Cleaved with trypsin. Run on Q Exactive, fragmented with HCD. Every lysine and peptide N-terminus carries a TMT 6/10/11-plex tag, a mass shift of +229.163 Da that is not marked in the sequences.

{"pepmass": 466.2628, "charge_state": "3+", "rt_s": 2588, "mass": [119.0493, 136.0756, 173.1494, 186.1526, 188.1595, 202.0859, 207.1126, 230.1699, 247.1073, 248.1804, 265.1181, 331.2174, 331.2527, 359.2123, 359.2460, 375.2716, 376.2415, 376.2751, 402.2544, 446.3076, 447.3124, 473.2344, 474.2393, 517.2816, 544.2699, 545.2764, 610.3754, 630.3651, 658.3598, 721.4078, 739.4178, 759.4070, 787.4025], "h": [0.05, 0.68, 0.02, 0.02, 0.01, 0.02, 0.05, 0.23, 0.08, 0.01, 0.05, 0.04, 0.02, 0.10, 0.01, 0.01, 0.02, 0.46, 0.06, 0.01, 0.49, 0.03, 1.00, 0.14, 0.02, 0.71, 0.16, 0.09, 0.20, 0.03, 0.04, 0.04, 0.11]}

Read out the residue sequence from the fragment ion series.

Precursor record: m/z 466.2628 | charge 3+ | neutral mass 1395.767 Da.

The y series is read from the C-terminus and starts from water plus a proton (19.018):
y1 376.2751: +357.2573 = K(+229.16)
y2 447.3124: +71.0373 = A
y3 610.3754: +163.0630 = Y
y4 739.4178: +129.0424 = E
From: last y ion; to: whole peptide (MH+); difference: 657.36 = an unassigned stretch

b ions in order from the N-terminus, measured from a proton (1.007):
b1 359.2123: +358.2050 = E with the terminal +229.16
b2 474.2393: +115.0270 = D
b3 545.2764: +71.0371 = A
b4 658.3598: +113.0834 = L/I
b5 787.4025: +129.0427 = E
What remains between the final b ion and the whole peptide (MH+, less water)? 591.36 = an unassigned stretch

EDAIEYAK is the matched peptide, and its calculated mass is 1395.765 Da. Telling L from I takes more than these masses.

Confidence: secure, 99%
Annotation: imm(Y) (136.0756), tag ion (230.1699), a1 (331.2174), b1 (359.2123), y1-NH3 (359.2460), y1 (376.2751), y2 (447.3124), b2 (474.2393), a3 (517.2816), b3 (545.2764), y3 (610.3754), a4 (630.3651), b4 (658.3598), y4-H2O (721.4078), y4 (739.4178), a5 (759.4070), b5 (787.4025)